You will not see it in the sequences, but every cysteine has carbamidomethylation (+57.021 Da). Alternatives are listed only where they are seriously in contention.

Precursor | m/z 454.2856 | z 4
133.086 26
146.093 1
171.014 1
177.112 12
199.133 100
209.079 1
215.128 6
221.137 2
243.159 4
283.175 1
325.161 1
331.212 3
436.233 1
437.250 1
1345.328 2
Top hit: none found
Observed mass: 1813.113 Da

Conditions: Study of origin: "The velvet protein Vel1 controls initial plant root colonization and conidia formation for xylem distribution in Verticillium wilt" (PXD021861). Origin (species): Verticillium dahliae JR2. The sample: strain: JR2; material: mycelium; medium: potato dextrose medium; time: 72 h growth; extract: GFP-Trap affinity pull-down. Protease for the digest: trypsin. MS used: Q Exactive HF. Note that fragments of known charge are reported as if singly charged.